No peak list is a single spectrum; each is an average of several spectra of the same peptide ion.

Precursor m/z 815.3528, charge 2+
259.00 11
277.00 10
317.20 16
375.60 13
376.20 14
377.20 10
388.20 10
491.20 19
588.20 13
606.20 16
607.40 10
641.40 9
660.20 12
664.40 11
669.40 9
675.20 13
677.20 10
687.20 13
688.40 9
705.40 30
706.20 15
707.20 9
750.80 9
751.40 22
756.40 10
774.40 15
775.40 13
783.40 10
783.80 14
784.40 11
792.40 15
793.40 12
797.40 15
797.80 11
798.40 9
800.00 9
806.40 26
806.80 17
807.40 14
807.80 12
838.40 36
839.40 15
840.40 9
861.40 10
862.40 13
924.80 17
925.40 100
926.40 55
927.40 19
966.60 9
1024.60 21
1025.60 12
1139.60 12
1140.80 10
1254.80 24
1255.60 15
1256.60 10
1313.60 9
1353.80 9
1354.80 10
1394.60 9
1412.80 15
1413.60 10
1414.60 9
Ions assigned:
317.20 → y3
388.20 → y4
664.40 → y6
751.40 → y7
838.40 → y8
925.40 → y9
1024.60 → y10
1139.60 → y11
1353.80 → y13
277.00 → b2
376.20 → b3
491.20 → b4
606.20 → b5
705.40 → b6
792.40 → b7
966.60 → b9
1313.60 → b12
259.00 → b2-H2O
588.20 → b5-H2O
687.20 → b6-H2O
774.40 → b7-H2O
861.40 → b8-H2O
1394.60 → b13-H2O
806.40 → precursor-H2O^2
839.40 → y8 iso1
926.40 → y9 iso1
1025.60 → y10 iso1
Possible peptides:
* M(+15.99)EVDDVSSSM(+15.99)EAVAK [99%]
Explained intensity: 55%
Residues whose order the peaks leave open: M1-E2, M10-E11, V13-K15

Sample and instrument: The sample material stems from Danio rerio. Fragmentation | CID. The fragment scans are low resolution (about ±0.5 m/z).